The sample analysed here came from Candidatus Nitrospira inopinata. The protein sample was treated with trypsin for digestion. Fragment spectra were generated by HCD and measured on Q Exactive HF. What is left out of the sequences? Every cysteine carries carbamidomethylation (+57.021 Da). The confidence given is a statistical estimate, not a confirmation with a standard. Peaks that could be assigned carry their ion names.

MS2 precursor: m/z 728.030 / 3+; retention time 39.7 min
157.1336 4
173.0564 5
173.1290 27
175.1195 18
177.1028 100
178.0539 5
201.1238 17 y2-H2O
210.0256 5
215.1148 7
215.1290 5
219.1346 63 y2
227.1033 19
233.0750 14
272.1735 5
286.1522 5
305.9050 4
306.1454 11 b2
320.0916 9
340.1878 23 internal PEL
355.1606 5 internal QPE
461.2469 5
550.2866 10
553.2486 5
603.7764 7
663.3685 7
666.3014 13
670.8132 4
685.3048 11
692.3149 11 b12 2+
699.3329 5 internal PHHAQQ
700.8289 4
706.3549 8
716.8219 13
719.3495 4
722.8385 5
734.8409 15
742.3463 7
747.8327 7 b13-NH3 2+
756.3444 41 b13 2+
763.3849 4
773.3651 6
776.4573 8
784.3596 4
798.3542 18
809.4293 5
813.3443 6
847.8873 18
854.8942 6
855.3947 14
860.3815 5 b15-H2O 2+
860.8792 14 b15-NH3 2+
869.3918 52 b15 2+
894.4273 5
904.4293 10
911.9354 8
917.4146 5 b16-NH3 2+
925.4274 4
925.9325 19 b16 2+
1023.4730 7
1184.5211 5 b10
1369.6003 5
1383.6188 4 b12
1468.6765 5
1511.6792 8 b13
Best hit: [Carbamyl]-VYTGPDHPHHAQQPELISL (0.40)
Measured neutral mass: 2181.068 Da